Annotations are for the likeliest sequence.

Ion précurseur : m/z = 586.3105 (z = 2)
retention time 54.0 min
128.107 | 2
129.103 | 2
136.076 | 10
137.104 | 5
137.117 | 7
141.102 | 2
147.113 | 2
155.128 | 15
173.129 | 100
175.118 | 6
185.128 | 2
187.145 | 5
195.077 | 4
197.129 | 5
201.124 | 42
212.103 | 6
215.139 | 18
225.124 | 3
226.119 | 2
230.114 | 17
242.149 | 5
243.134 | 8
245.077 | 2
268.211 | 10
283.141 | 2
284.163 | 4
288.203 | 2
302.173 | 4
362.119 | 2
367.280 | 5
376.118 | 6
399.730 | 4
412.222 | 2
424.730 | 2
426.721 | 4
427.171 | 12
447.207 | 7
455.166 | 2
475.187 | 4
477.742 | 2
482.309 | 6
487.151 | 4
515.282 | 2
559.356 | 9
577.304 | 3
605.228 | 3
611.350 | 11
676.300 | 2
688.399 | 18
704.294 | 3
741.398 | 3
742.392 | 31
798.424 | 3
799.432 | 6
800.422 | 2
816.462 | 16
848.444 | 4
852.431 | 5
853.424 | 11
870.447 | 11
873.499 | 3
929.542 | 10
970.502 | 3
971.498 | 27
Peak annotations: 155.128 [y1 +K(+8)] | 268.211 [y2 +L] | 367.280 [y3 +V] | 482.309 [y4 +D] | 611.350 [y5 +E] | 742.392 [y6 +M] | 870.447 [y7 +Q] | 971.498 [y8 +T] | 201.124 [b2 +SL] | 302.173 [b3 +T] | 137.117 [y1-H2O] | 852.431 [y7-H2O] | 853.424 [y7-NH3] | 426.721 [y7-H2O^2] | 477.742 [y8-NH3^2] | 284.163 [b3-H2O] | 412.222 [b4-H2O] | 173.129 [a2] | 577.304 [precursor-H2O^2] | 187.145 [internal-LT-CO] | 197.129 [internal-LT-H2O] | 212.103 [internal-TQ-H2O] | 215.139 [internal-LT] | 230.114 [internal-TQ] | 245.077 [internal-ED] | 376.118 [internal-MED] | 475.187 [internal-MEDV]
Peptide matches:
* SLTQMEDVLK(+8) [99%]
Formula: C43[13C]6H86N10[15N]2O18S | Explained intensity: 67% | Bond coverage: 8 of 9 | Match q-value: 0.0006 | Protein: Protein Mis18-alpha (MIS18A, Q9NYP9) | Location: 204-213 | Organism: Homo sapiens | Neutral mass: 1170.606 Da | Order not fixed by the main ion series: S1-L2

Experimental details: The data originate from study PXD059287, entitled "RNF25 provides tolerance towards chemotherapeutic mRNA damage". The sample was obtained from Homo sapiens. For digestion, trypsin was used. Acquired on Q Exactive Plus with HCD.